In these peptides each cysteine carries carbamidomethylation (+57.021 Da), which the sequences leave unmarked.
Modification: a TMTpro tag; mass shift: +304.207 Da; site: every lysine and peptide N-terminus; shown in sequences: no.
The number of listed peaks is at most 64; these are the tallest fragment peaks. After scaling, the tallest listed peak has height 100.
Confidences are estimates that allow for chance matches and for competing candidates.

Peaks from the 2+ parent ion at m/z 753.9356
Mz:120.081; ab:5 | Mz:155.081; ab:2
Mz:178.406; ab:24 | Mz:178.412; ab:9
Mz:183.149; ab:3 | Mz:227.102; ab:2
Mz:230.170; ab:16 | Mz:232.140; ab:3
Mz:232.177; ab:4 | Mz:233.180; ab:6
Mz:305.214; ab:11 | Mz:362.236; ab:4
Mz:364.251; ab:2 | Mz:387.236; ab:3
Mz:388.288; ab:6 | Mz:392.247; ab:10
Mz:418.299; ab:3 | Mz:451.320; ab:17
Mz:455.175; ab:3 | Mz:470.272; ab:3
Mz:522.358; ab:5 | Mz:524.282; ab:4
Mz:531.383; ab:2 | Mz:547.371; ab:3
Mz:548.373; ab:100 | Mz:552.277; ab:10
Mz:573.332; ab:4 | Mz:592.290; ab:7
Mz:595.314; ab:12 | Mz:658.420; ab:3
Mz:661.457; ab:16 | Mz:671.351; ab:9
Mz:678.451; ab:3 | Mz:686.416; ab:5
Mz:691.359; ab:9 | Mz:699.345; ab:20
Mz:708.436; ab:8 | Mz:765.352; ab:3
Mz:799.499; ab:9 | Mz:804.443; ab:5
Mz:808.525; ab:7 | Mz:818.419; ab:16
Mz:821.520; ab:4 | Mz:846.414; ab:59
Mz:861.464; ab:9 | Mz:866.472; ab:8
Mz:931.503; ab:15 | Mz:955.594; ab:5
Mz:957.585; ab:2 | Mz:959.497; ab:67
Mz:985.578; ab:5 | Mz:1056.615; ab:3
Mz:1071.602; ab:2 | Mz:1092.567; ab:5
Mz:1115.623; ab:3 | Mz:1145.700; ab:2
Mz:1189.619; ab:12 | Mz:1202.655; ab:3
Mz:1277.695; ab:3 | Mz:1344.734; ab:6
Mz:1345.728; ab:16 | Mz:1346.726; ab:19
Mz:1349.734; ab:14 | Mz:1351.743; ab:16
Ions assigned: y1 +K (451.320), y2 +P (548.373), y3 +L (661.457), y4 +F (808.525), y5 +F (955.594), y6 +C (1115.623), b1 +S (392.247), b2 +C (552.277), b3 +F (699.345), b4 +F (846.414), b5 +L (959.497), a1 (364.251), a2 (524.282), a3 (671.351), a4 (818.419), a5 (931.503), int CFF (455.175), imm. F (120.081), whole tag (305.214)
First choice: SCFFLPK 0.99
Modifications: only the fixed ones
Molecular formula: C59[13C]14H113N11[15N]4O16S
Matched intensity: 56%
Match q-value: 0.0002
Source protein: Threonine--tRNA ligase 1, cytoplasmic (TARS1, P26639)
Organism: Homo sapiens
Neutral mass: 1505.857 Da
Stretches of unproven order: none

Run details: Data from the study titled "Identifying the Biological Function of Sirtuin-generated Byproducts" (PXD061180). Sample origin: Homo sapiens. Recorded for this sample: strain: HCT116; material: cell lysate; extract: soluble fraction after 48-58 °C heat gradient; multiplexed treatments: water control, O-acetyl-ADP-ribose, ADP-ribose, nicotinamide, NAD, AMP (1 mM each). The digest was prepared with trypsin. Setup: Orbitrap Fusion Lumos, HCD.